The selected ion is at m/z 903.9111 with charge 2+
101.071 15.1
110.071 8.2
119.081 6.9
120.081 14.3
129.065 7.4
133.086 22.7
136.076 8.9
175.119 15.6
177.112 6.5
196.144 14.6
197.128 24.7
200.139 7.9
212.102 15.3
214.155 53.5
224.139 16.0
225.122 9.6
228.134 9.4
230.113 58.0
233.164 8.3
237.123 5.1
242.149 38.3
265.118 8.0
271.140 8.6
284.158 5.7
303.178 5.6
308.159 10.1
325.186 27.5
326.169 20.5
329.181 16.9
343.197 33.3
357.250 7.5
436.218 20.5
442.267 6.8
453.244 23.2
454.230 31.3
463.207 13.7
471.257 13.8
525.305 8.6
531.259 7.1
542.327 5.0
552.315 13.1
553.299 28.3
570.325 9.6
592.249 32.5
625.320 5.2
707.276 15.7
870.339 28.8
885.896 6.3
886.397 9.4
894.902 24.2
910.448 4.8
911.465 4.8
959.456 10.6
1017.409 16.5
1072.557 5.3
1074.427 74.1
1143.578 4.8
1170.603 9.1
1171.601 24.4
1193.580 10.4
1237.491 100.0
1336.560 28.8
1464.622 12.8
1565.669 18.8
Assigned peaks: 175.119 is y1 +R, 303.178 is y2 +Q, 463.207 is y3 +C(cam), 592.249 is y4 +E, 707.276 is y5 +D, 870.339 is y6 +Y, 1017.409 is y7 +F, 1074.427 is y8 +G, 1237.491 is y9 +Y, 1336.560 is y10 +V, 1464.622 is y11 +Q, 1565.669 is y12 +T, 242.149 is b2 +QL, 343.197 is b3 +T, 471.257 is b4 +Q, 570.325 is b5 +V, 224.139 is b2-H2O, 225.122 is b2-NH3, 325.186 is b3-H2O, 326.169 is b3-NH3, 453.244 is b4-H2O, 454.230 is b4-NH3, 552.315 is b5-H2O, 553.299 is b5-NH3, 101.071 is a1, 214.155 is a2, 542.327 is a5, 894.902 is p-H2O^2, 200.139 is internal-QV-CO, 212.102 is internal-TQ-H2O, 228.134 is internal-QV, 230.113 is internal-TQ, 329.181 is internal-TQV, 442.267 is internal-LTQV, 120.081 is F immonium, 136.076 is Y immonium
Possible sequences:
#1 QLTQVYGFYDEC(cam)QR: confident, 99%
Mods: carbamidomethylation on C12; Molecular formula: C79H115N21O26S; Monoisotopic mass: 1805.8043 Da; Mass error: +1.9 ppm; Matched intensity: 76%; Cleavages seen: 12 of 13; Observed mass: 1805.808 Da; Order taken from the database: Q1-L2

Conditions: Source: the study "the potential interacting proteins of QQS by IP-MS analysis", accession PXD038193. Taxon: Arabidopsis thaliana. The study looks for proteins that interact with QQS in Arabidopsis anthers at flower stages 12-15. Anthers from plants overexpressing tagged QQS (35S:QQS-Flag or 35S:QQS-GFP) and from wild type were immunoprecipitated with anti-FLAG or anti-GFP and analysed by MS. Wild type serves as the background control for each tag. Conditions of this sample: material: anthers; time: flower stage 12-15; genotype: QQS overexpression (35S:QQS-GFP); extract: anti-GFP immunoprecipitation. The proteins underwent trypsin digestion. Fragment spectra were generated by HCD and measured on LTQ.